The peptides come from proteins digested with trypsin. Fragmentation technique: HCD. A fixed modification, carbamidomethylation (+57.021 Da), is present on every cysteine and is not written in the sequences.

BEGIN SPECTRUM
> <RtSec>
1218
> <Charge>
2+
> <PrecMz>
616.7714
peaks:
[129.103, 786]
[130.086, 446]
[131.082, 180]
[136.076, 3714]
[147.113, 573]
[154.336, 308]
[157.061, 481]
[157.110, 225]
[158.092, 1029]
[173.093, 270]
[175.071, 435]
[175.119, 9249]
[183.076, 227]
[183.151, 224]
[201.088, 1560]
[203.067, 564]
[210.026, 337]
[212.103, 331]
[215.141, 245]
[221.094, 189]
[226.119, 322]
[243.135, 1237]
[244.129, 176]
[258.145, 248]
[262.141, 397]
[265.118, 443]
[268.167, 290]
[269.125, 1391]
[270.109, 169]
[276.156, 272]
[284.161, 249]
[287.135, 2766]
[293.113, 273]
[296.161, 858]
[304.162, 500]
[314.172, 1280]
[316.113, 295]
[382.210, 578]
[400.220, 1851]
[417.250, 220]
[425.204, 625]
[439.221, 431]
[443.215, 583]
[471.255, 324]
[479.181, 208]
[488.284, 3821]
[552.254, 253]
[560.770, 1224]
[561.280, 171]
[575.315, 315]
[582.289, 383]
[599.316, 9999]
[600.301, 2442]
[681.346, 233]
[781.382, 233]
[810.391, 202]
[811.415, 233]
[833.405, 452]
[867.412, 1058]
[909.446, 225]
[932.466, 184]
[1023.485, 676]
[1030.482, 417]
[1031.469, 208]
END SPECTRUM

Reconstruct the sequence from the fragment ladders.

For precursor m/z 616.7714 and charge 2+: neutral mass 1231.528 Da.

y series, C-terminal end first, starting from the mass of water plus a proton (19.018):
y1 147.113: +128.095 = K
y2 276.156: +129.043 = E
y3 439.221: +163.065 = Y
y5 681.346: +242.125 = a mass that would fit E + L/I, or K + N
y6 810.391: +129.045 = E
y7 867.412: +57.021 = G
y8 1030.482: +163.070 = Y
Last y ion to MH+: 202.05 = a mass that would fit D + S

These singly charged ions give only part of the sequence: (202.05 Da)YGE(242.125 Da)YEK.

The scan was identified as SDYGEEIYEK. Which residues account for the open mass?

202.05 = SD (calculated 202.059)
242.125 = EI (calculated 242.127)
Whole peptide: calculated 1231.524 Da, measured 1231.528.

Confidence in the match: firm
Marked peaks:
imm Y	136.076
y7+	867.412
y1-H2O+	129.103
y7-H2O++	425.204
y1+	147.113
b2+	203.067
y1-NH3+	130.086
a2+	175.071
y3+	439.221
y8+	1030.482
y2+	276.156
y2-H2O+	258.145
y5+	681.346
y6+	810.391